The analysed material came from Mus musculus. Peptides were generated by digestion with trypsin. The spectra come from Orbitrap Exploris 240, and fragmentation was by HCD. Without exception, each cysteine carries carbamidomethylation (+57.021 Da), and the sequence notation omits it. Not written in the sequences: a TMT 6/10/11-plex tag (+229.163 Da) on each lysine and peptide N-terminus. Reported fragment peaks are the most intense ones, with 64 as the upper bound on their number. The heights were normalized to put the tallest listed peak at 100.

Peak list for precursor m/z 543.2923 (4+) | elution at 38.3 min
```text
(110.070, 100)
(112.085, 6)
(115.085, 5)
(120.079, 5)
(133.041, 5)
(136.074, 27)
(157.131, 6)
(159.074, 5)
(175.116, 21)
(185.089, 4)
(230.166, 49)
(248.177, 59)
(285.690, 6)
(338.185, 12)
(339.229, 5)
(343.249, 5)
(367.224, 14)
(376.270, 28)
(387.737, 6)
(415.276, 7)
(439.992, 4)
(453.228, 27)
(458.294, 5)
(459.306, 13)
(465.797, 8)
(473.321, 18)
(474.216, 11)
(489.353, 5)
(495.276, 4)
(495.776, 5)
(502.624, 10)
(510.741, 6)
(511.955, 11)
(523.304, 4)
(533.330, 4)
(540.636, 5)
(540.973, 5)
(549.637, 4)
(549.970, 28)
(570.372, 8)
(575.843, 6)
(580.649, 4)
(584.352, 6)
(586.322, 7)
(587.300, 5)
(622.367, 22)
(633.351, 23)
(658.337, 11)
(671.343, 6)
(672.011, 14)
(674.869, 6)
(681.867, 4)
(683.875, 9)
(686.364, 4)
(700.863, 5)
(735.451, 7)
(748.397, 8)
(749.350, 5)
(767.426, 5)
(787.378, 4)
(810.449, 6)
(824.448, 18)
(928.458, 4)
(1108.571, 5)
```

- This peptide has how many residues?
  14 residues long.

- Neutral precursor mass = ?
  Applying (m/z − 1.00728) × 4 yields 2169.140 Da.

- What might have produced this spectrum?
    IKETYGDTEAICRR (firm)

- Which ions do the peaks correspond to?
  [(112.085, "imm. R-17"), (133.041, "imm. C(cam)"), (136.074, "imm. Y"), (175.116, "y1"), (230.166, "tag ion"), (338.185, "y5^2"), (343.249, "b1"), (415.276, "b3^2"), (453.228, "y7^2"), (465.797, "b4^2"), (474.216, "y3-17"), (510.741, "y8^2"), (575.843, "b6^2"), (587.300, "y4-17"), (633.351, "b7^2"), (658.337, "y5-17"), (674.869, "b8-18^2"), (683.875, "b8^2"), (748.397, "b9^2"), (787.378, "y6-17")]

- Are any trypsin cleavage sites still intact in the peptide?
  The missed-cleavage count is 2, with no cut after K2 and R13.

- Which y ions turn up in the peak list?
  y1, y5, y7 and y8.

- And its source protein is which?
  Plasma membrane calcium-transporting ATPase 2 (Atp2b2, Q9R0K7), residues 46 to 59.

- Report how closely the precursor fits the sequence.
  Theory gives m/z 543.2977; the error is then -10.0 ppm.